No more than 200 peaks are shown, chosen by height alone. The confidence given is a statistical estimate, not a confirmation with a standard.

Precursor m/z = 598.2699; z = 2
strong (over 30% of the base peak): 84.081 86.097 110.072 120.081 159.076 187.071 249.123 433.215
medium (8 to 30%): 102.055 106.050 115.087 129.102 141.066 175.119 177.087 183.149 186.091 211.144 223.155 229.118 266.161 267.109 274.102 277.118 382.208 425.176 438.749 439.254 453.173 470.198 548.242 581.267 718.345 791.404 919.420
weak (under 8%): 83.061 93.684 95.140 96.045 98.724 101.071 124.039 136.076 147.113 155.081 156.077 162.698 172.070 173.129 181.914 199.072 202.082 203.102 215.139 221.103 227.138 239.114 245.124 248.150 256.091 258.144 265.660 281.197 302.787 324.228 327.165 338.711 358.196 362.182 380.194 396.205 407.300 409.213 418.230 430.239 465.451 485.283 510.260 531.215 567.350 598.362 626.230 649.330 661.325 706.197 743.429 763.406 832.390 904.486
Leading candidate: FESNGIDGNSR (confidence 0.99)
PTMs: none | Molecular formula: C48H74N16O20 | Precursor mass error: -1.1 ppm | Bond coverage: 7 of 10 | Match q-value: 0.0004 | Protein match: Protein arginine N-methyltransferase 1 (HMT1, P38074) | Taxon: Saccharomyces cerevisiae | Precursor neutral mass: 1194.525 Da | Order not shown by the fragments: F1-E2, G8-S10
Annotation: immonium L/I at 86.097 | immonium E at 102.055 | immonium F at 120.081 | y1 at 175.119 | y2-NH3 at 245.124 | a2 at 249.123 | b2 at 277.118 | y4 at 433.215 | y5-NH3 at 531.215 | y5 at 548.242 | y6 at 661.325 | y7 at 718.345 | y8 at 832.390 | y9 at 919.420

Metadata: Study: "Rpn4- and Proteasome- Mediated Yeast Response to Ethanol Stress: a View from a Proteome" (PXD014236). The material is from Saccharomyces cerevisiae. Sample conditions: medium: YPD. Proteins were cut into peptides with trypsin. The instrument was Q Exactive HF.